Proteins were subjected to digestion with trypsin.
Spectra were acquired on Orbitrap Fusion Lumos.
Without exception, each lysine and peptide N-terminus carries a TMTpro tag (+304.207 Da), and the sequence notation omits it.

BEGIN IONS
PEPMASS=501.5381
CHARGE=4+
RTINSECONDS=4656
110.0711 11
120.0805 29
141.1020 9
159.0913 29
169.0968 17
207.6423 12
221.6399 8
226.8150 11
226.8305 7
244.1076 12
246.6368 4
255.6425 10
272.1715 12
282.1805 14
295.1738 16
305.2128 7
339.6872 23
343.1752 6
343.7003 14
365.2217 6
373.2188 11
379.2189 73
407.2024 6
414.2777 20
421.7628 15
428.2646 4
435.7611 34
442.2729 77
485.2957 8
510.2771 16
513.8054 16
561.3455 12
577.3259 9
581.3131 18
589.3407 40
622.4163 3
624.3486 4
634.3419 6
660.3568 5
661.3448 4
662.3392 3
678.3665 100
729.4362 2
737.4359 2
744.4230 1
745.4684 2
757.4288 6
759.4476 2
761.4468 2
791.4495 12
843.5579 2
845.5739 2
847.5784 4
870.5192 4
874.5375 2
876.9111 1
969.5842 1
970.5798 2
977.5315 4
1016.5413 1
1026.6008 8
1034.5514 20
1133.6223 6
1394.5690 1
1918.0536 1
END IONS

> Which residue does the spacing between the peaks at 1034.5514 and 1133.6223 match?
The difference is 99.0709, which corresponds to valine (V), residue mass 99.0684.

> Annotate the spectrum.
272.1715 y2, 373.2188 y3, 510.2771 y4, 255.6425 y4^2, 581.3131 y5, 678.3665 y6, 339.6872 y6^2, 791.4495 y7, 977.5315 y8, 1034.5514 y9, 1133.6223 y10, 442.2729 b1, 221.6399 b1^2, 589.3407 b2, 295.1738 b2^2, 343.7003 b3^2, 757.4288 b4, 379.2189 b4^2, 870.5192 b5, 435.7611 b5^2, 969.5842 b6, 485.2957 b6^2, 1026.6008 b7, 513.8054 b7^2, 246.6368 y4-H2O^2, 660.3568 y6-H2O, 661.3448 y6-NH3, 1016.5413 y9-H2O, 414.2777 a1, 561.3455 a2, 729.4362 a4, 141.1020 int PA-CO, 169.0968 int PA, 244.1076 int GW, 282.1805 int PAL, 343.1752 int VGW, 407.2024 int PAHT, 624.3486 int PALVGW, 110.0711 imm H, 120.0805 imm F, 159.0913 imm W, 305.2128 whole tag, 970.5798 b6 isotope

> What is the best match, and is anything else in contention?
1) HFPALVGWLPAHTPR (prob. 99%)

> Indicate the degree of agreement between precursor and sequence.
Against the calculated m/z of 501.5379, the error is +0.4 ppm.

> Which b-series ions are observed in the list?
b1, b2, b3, b4, b5, b6 and b7.

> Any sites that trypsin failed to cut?
No.